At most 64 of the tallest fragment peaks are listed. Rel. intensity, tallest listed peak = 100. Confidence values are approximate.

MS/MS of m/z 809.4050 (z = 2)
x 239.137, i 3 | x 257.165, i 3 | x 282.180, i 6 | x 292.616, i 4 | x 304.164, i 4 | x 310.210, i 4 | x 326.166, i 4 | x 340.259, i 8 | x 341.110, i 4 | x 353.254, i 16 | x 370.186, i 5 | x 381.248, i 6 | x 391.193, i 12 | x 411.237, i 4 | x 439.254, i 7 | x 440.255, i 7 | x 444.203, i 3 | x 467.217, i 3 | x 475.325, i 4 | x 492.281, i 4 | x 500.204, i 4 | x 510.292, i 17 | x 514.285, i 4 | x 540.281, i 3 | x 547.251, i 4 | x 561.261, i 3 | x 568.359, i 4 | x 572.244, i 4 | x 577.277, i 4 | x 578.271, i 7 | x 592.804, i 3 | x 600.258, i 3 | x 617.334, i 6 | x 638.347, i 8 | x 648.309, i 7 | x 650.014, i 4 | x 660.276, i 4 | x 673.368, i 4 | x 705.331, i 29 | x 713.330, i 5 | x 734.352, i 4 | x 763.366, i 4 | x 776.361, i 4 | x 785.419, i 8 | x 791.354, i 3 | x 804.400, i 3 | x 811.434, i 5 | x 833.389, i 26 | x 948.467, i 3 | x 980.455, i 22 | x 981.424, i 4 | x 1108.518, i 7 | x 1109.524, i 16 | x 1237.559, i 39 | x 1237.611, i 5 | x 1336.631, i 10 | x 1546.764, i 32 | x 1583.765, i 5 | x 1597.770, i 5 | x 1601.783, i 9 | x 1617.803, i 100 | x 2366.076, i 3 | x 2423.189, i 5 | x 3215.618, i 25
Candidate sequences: {"APLVEQFQGAWSER": "confident"}
Modified residues: none
Elemental formula: C73H108N20O22
Monoisotopic mass: 1616.7947 Da
Mass error: +0.5 ppm
Matched intensity: 63%
Bond coverage: 11 of 13
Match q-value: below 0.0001
From protein: Calnexin homolog (cal1, P36581)
Residues: 40-53
Order not fixed by the main ion series: P2-L3, E13-R14
Fragment ions:
- b3, 282.180
- y2, 304.164
- PLV internal, 310.210
- a4, 353.254
- b4, 381.248
- y3, 391.193
- PLVE internal, 439.254
- b5-H2O, 492.281
- b5, 510.292
- y4, 577.277
- b6, 638.347
- y5, 648.309
- y6, 705.331
- b7, 785.419
- y7, 833.389
- y8, 980.455
- y9, 1108.518
- y10, 1237.559
- y11, 1336.631
- y13, 1546.764
- parent, 1617.803

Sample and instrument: The sample analysed here came from Schizosaccharomyces pombe 927. Sample conditions: material: mitochondria; extract: anti-cMyc immunoprecipitate. The sample was digested using trypsin. Instrument = timsTOF Pro.